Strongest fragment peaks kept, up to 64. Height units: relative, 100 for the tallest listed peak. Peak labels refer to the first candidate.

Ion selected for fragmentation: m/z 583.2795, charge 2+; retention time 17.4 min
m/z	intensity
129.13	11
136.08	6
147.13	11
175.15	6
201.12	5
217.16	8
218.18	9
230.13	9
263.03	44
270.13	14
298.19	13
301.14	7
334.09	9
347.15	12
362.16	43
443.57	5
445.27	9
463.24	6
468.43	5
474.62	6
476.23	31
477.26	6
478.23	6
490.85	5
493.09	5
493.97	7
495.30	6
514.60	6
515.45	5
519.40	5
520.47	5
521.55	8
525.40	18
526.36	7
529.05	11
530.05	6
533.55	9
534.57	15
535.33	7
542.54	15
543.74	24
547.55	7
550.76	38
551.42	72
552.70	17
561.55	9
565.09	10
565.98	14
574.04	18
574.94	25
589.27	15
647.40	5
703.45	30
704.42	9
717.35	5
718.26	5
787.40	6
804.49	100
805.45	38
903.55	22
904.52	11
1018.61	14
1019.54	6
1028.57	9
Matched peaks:
  175.15 y1
  263.03 b2
  334.09 a3
  347.15 y3
  362.16 b3
  445.27 b4-H2O
  463.24 b4
  476.23 y4
  477.26 y4 M+1
  589.27 y5
  703.45 y6
  704.42 y6 M+1
  787.40 y7-NH3
  804.49 y7
  805.45 y7 M+1
  903.55 y8
  904.52 y8 M+1
  1018.61 y9
  1019.54 y9 M+1
Proposed peptide: M[Oxidation]DVTNLETAR (0.99)
Modifications: oxidation on M1 | Chemical formula: C46H80N14O19S | Mass error: -0.0 ppm | Explained intensity: 45% | Cleavages seen: 8 of 9 | Source protein: Heterodisulfide reductase, C subunit (hdrC, Q729E7) | Residues: 1-10 | Taxon: Nitratidesulfovibrio vulgaris | Residues whose order the peaks leave open: T8-A9

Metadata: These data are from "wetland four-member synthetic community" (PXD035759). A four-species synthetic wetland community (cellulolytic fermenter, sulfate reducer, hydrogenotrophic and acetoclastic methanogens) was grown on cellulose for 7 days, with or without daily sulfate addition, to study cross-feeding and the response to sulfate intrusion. Sample conditions: organism: Ruminiclostridium cellulolyticum + Desulfovibrio vulgaris + Methanospirillum hungatei + Methanosaeta concilii; strain: H10 + Hildenborough + JF-1 + GP6; material: cells (quad-culture cell pellet); medium: modified VM medium with 10 g/L cellulose. Digestion protease: trypsin. Run on LTQ Orbitrap Elite, fragmented with HCD. Fragment m/z values are accurate only to about 0.5.